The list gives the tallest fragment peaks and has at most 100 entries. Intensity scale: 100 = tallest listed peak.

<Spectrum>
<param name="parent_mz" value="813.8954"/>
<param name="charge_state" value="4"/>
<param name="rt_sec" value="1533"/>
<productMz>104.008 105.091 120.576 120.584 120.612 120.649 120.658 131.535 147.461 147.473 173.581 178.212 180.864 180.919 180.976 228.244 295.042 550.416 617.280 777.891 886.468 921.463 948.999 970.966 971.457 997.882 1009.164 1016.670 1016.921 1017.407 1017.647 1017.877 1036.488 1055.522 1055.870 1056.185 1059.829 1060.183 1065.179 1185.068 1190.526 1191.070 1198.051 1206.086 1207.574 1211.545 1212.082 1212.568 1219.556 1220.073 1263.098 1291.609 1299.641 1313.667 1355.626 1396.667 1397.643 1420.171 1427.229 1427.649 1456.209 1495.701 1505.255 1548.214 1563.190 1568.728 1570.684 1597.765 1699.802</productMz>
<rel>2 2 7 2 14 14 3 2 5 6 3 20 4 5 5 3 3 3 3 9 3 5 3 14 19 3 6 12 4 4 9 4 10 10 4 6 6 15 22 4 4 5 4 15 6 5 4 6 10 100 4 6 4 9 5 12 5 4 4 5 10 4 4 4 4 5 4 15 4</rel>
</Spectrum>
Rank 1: EVLGQQGYIGHGGDPSSEPTSPASTPSTRSPR
Probability correct: 90%
Could also be: none
Modified residues: none | Elemental formula: C136H214N42O51 | Matched intensity: 14% | Bonds covered: 9 of 31 | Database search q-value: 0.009 | Measured neutral mass: 3251.552 Da | Order not fixed by the main ion series: V2-Q5, Y8-G13, D14-S17, E18-S24, T25-R29, S30-P31
Annotated peaks: z15++ = 777.89 | z19++ = 970.97 | z31+++ = 1036.49 | c24++ = 1185.07 | z25++ = 1263.10 | z26++ = 1291.61 | c13 = 1313.67 | z27++ = 1355.63 | c29++ = 1456.21 | c31++ = 1548.21 | c17 = 1699.80

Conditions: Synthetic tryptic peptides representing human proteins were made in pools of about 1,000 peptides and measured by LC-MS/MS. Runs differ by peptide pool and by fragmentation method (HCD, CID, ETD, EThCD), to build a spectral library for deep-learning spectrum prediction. The sample: run type: standard; material: synthetic tryptic peptide pool. Acquisition: ETD on Orbitrap Fusion ETD. The sample consists of synthetic peptides.